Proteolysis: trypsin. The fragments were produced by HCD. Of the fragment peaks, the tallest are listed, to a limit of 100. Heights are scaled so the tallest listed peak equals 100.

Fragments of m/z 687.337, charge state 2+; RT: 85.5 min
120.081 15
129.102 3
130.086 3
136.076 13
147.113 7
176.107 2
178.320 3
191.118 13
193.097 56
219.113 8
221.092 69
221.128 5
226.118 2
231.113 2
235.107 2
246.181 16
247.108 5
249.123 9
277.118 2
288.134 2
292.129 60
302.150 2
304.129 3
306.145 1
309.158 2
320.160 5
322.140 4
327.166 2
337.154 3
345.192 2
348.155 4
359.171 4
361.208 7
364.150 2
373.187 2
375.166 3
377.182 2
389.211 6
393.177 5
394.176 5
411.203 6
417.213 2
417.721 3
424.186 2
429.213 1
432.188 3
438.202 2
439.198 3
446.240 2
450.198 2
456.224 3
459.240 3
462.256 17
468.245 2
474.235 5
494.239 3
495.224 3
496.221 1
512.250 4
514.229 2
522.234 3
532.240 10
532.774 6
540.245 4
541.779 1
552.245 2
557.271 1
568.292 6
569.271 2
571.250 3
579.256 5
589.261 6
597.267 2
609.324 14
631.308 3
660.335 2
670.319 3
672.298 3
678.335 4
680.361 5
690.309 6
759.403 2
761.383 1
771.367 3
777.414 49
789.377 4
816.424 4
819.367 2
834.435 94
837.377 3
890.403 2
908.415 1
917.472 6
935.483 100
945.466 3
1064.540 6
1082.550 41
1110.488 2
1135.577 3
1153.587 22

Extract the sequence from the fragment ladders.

The neutral mass calculated from the precursor m/z 687.337 and charge 2+ is 1372.659 Da.

Beginning at water plus a proton (19.018), read the y ions from the C-terminus:
y1 147.113: +128.095 = K
y2 246.181: +99.068 = V
y3 361.208: +115.027 = D
y4 462.256: +101.048 = T
y5 609.324: +147.068 = F
y6 680.361: +71.037 = A
y7 777.414: +97.053 = P
y8 834.435: +57.021 = G
y9 935.483: +101.048 = T
y10 1082.550: +147.067 = F
y11 1153.587: +71.037 = A
Last y ion to MH+: 220.08 = a mass that would fit G + Y

b ions: N-terminus first, starting mass one proton (1.007):
b2 221.092: +220.085 = a mass that would fit G + Y
b3 292.129: +71.037 = A
b4 439.198: +147.069 = F
b5 540.245: +101.047 = T
b6 597.267: +57.022 = G

These steps get as far as [gap 220.085]AFTGPAFTDVK, leaving the gaps open.

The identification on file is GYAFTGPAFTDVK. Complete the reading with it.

GY accounts for the 220.085 gap (calc. 220.085).
Its calculated mass is 1372.666 Da, and the precursor gives 1372.659.

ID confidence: strong, 90%
Annotation:
935.483  y9
834.435  y8
221.092  b2
292.129  b3
193.097  a2
777.414  y7
1082.550  y10
1153.587  y11
462.256  y4
246.181  y2
120.081  imm. F
609.324  y5
136.076  imm. Y
191.118  int(AF-CO)
532.240  int(PAFTD)
249.123  int(FT)
219.113  int(AF)
147.113  y1
361.208  y3
568.292  y11-H2O++
1064.540  y10-H2O
532.774  y10-H2O++
389.211  y7++
917.472  y9-H2O
411.203  a4
221.128  int(FT-CO)
680.361  y6
320.160  int(AFT)
579.256  b6-H2O
678.335  prec-H2O++
512.250  a5
540.245  b5
816.424  y8-H2O
631.308  int(PAFTDV)
1135.577  y11-H2O
439.198  b4
459.240  y9-H2O++
522.234  b5-H2O
129.102  y1-H2O
130.086  y1-NH3
417.721  y8++
759.403  y7-H2O
288.134  int(FTG-H2O)
302.150  int(AFT-H2O)
468.245  y9++
569.271  a6
226.118  int(GPA)
327.166  int(TGPA)
377.182  int(AFTG)
373.187  int(GPAF)
231.113  int(FT-H2O)
235.107  int(YA)
364.150  int(FTD)
417.213  int(PAFT)
597.267  b6
1110.488  b11-H2O
541.779  y10++
306.145  int(FTG)